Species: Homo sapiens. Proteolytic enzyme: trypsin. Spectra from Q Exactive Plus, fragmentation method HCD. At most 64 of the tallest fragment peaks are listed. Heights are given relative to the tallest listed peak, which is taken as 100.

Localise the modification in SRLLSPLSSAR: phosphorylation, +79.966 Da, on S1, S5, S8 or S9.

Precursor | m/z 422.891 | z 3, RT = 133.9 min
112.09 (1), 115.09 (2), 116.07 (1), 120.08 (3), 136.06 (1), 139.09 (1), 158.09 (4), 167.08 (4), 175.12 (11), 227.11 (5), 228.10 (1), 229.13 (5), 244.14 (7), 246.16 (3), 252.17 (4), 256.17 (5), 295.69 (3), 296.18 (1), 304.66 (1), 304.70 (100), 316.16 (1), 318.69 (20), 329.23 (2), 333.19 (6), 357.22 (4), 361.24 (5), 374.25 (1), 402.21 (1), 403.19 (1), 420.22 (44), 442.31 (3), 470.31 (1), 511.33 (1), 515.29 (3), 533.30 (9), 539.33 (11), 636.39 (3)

The position is S5, as in SRLLS[Phospho]PLSSAR. Modification at S5 explains y4 at 420.22 and y5 at 533.30; modification at S8 does not. b2 at 244.14, b3 at 357.22 and b4 at 470.31 can be matched with the modification on S5, but not with it on S1. For y3 at 333.19, y4 at 420.22 and y5 at 533.30, S5 gives a match and placement on S9 gives none.

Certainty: 99%
Peak assignments: Imm-R-NH3 112.09; y1-NH3 158.09; y1 175.12; b2-NH3 227.11; y2-NH3 229.13; b2 244.14; y2 246.16; y3-NH3 316.16; b6-H3PO4++ 318.69; a3 329.23; y3 333.19; b3 357.22; y4-H2O 402.21; y4-NH3 403.19; y4 420.22; a4 442.31; b4 470.31; y5-H2O 515.29; y5 533.30; b5-H3PO4 539.33; b6-H3PO4 636.39